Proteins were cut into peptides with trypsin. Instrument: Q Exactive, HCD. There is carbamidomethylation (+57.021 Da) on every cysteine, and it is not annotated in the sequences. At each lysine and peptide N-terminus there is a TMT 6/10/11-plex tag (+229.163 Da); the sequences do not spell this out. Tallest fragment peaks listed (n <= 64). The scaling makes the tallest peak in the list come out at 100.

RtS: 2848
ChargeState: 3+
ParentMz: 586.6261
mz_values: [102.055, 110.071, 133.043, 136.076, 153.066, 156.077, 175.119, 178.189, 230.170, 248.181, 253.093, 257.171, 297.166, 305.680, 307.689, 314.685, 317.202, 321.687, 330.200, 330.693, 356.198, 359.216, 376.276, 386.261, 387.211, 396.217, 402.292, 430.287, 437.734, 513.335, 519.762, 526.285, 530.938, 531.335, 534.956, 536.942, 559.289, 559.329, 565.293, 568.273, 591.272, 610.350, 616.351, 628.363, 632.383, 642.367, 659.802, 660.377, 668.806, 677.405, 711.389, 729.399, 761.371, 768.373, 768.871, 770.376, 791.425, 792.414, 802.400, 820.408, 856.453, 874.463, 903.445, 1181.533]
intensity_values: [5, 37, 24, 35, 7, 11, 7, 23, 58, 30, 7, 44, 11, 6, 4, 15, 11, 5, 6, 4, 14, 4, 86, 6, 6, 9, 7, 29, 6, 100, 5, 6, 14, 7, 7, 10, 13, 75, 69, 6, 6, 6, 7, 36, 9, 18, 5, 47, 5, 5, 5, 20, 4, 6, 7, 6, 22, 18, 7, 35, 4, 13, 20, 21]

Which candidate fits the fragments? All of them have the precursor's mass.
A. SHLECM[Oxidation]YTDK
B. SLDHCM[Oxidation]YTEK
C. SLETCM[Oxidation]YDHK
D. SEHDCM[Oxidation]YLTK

Select C (SLETCM[Oxidation]YDHK). Matched b and y ions stand at 2 for A, 3 for B, 12 for C and 2 for D.

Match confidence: confident
Annotated peaks: 102.055 is imm E, 110.071 is imm H, 133.043 is imm C(cam), 136.076 is imm Y, 230.170 is cleaved tag, 253.093 is int(DH), 257.171 is y2++, 305.680 is y3-H2O++, 314.685 is y3++, 317.202 is b1, 376.276 is y1, 387.211 is y4-H2O++, 396.217 is y4++, 402.292 is a2, 430.287 is b2, 513.335 is y2, 531.335 is a3, 559.329 is b3, 565.293 is parent-CH4SO+++, 591.272 is y7-H2O++, 610.350 is y3-H2O, 628.363 is y3, 632.383 is a4, 642.367 is b4-H2O, 660.377 is b4, 791.425 is y4, 792.414 is a5, 802.400 is b5-H2O, 820.408 is b5, 874.463 is y5-CH4SO, 903.445 is b6-CH4SO, 1181.533 is y7-H2O